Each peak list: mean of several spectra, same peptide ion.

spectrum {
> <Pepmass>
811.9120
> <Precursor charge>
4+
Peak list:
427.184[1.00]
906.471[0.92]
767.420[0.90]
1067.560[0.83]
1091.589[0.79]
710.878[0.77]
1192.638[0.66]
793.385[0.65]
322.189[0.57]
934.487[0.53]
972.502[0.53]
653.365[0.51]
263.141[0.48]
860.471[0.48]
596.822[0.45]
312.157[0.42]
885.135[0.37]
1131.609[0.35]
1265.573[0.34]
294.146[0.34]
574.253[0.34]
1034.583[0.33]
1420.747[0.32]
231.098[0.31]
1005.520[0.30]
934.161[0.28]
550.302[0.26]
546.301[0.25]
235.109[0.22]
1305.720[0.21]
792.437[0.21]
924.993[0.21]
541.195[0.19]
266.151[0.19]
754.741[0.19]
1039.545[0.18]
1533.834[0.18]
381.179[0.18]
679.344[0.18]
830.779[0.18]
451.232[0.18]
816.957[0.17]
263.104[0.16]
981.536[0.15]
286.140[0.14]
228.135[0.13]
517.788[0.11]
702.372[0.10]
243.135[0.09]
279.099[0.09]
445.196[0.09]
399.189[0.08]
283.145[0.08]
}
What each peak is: 228.14 is int LN, 231.10 is b2, 235.11 is int DF-CO, 243.14 is int LE, 263.10 is int DF, 279.10 is int YD, 286.14 is int GDL, 312.16 is b3-H2O, 322.19 is y2, 427.18 is b4-H2O, 445.20 is b4, 451.23 is y3, 517.79 is y8^2, 541.20 is int DFYD, 546.30 is y9^2, 550.30 is y4, 574.25 is b5-H2O, 596.82 is y10^2, 653.37 is y11^2, 679.34 is y5, 702.37 is y12-NH3^2, 710.88 is y12^2, 754.74 is y20^3, 767.42 is y13^2, 792.44 is y21^3, 793.39 is y6, 816.96 is y14^2, 830.78 is y22^3, 860.47 is y15^2, 885.14 is y23^3, 906.47 is y7, 924.99 is y16^2, 934.16 is y24^3, 934.49 is y24^3+i, 972.50 is y25^3, 981.54 is y17^2, 1005.52 is y26^3, 1067.56 is y19^2, 1091.59 is y9, 1131.61 is y20^2, 1192.64 is y10, 1265.57 is b11-H2O, 1305.72 is y11, 1420.75 is y12, 1533.83 is y13
Assignment: ETVDFYDLKGDLESVLDLTGKLNEVEFR
Estimated confidence: confident
Explained intensity: 90%; Cleavages seen: 24 of 27

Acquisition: The biological source of the sample is Escherichia coli. These are HCD spectra.